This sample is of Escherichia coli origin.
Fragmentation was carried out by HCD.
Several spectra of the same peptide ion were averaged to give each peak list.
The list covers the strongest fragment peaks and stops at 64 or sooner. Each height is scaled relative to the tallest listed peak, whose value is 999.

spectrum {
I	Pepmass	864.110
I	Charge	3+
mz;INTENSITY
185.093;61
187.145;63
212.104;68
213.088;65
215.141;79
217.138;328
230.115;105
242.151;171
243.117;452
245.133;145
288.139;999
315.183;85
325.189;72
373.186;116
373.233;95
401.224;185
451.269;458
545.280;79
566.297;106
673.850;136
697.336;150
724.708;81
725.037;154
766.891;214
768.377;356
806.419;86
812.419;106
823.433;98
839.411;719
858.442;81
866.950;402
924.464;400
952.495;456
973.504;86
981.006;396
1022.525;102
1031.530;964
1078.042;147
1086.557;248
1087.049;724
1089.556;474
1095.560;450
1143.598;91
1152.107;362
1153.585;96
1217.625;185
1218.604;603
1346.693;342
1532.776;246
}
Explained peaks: 288.139 -> b3 | 1031.530 -> y17^2+ | 1087.049 -> y18-17^2+ | 839.411 -> y7 | 1218.604 -> y10 | 1089.556 -> y9 | 451.269 -> y3 | 952.495 -> y8 | 1095.560 -> y18^2+ | 866.950 -> y14^2+ | 924.464 -> y15^2+ | 981.006 -> y16^2+ | 768.377 -> y6 | 1346.693 -> y11 | 217.138 -> internal ML-28 | 1086.557 -> y18-18^2+ | 1532.776 -> y12 | 766.891 -> y12^2+ | 401.224 -> b4 | 1217.625 -> y20^2+ | 242.151 -> internal LQ | 697.336 -> y5 | 245.133 -> internal ML | 673.850 -> y11^2+ | 373.186 -> internal MLQ | 566.297 -> y4 | 230.115 -> internal QT | 1022.525 -> y17-18^2+ | 823.433 -> y13^2+ | 373.233 -> a4 | 1143.598 -> y19-17^2+ | 315.183 -> internal WK | 858.442 -> b8 | 215.141 -> internal TL | 545.280 -> y9^2+ | 212.104 -> internal QT-18 | 187.145 -> internal TL-28
Call: GVMLQTLDSLWKEHLAAMDYLR (prob. 99%)
Formula: C116H184N30O33S2
Calculated mass: 2589.3084 Da
Intensity explained: 86%
Backbone bonds with an ion: 18 of 21
Protein match: Protein translocase subunit SecA (secA, P10408)
Organism: Escherichia coli
Stretches of unproven order: G1-V2, Y20-R22